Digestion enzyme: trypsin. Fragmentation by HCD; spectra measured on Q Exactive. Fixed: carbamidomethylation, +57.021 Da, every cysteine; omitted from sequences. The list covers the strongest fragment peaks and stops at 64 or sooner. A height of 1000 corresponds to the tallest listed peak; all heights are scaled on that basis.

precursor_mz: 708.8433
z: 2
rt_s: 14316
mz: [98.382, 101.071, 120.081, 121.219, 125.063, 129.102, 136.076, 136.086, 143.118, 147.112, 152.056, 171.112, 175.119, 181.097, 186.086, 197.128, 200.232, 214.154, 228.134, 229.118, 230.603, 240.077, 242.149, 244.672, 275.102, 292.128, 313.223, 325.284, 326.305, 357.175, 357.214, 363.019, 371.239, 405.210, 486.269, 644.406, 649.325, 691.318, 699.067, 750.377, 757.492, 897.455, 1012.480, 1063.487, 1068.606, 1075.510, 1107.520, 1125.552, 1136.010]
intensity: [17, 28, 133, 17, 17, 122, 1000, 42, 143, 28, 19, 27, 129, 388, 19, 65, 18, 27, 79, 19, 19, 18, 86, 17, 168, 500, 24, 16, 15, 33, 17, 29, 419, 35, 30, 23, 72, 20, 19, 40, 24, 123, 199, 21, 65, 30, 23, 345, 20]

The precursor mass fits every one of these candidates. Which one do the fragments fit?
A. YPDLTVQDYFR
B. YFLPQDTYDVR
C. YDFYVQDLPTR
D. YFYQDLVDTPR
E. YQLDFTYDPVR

YQLDFTYDPVR, choice E. Per candidate, the matched b and y ions number 1 for A, 2 for B, 1 for C, 1 for D and 10 for E.

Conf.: secure
Identified fragments:
  101.071 imm. Q
  120.081 imm. F
  136.076 imm. Y
  175.119 y1
  197.128 int. PV
  214.154 int. QL-CO
  229.118 int. LD
  242.149 int. QL
  275.102 b2-NH3
  292.128 b2
  357.175 int. QLD
  371.239 y3
  405.210 b3
  486.269 y4
  649.325 y5
  750.377 y6
  897.455 y7
  1012.480 y8
  1125.552 y9